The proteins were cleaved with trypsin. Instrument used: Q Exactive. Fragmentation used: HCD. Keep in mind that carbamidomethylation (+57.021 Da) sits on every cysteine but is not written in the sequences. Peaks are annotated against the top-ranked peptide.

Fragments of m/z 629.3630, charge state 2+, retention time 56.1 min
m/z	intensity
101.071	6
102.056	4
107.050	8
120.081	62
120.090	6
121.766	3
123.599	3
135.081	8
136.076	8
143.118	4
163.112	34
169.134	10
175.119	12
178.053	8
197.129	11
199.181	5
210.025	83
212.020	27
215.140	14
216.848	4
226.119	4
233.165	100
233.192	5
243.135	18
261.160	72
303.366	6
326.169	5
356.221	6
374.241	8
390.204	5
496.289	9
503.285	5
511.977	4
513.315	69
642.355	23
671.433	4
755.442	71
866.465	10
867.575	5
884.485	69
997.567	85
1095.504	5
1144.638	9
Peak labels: 233.165 = a2; 997.567 = y8; 261.160 = b2; 755.442 = y6; 513.315 = y4; 884.485 = y7; 120.081 = imm. F; 642.355 = y5; 243.135 = int. LE; 215.140 = int. LE-CO; 175.119 = y1; 866.465 = y7-H2O; 1144.638 = y9; 496.289 = y4-NH3; 374.241 = b3; 101.071 = imm. Q; 356.221 = int. LEL; 390.204 = int. FLE; 503.285 = b4; 226.119 = int. PQ; 102.056 = imm. E
Top candidate: LFLELEPQLR [99%]
Elemental formula: C59H96N14O16; Calculated monoisotopic mass: 1256.7129 Da; Precursor error: -1.1 ppm; Explained intensity: 72%; Cleavages seen: 7 of 9; Precursor neutral mass: 1256.711 Da